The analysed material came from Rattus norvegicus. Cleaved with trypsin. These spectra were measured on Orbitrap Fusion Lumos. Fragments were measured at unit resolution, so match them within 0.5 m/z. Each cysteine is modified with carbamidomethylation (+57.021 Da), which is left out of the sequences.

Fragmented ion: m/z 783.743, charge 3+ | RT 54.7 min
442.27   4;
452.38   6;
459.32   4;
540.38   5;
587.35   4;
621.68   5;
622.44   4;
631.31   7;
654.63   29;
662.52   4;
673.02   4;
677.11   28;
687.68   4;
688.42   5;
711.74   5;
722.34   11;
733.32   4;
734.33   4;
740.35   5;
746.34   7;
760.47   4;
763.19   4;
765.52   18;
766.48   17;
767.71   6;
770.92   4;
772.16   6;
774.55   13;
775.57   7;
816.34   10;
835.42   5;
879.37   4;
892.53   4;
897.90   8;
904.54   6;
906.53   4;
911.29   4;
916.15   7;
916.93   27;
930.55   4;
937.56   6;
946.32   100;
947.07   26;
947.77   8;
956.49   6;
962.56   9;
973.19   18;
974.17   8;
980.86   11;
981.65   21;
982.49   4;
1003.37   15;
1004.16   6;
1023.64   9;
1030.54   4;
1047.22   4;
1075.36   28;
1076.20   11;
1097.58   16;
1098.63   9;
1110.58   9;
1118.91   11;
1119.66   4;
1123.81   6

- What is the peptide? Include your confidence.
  {"LSGSNPYTSVTPQIINSKWEK": 0.99}

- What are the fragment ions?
  946.32 is y16^2; 1075.36 is y19^2; 765.52 is y13^2; 1003.37 is y17^2; 1118.91 is y20^2; 722.34 is y12^2; 816.34 is y14^2; 904.54 is y7; 459.32 is b5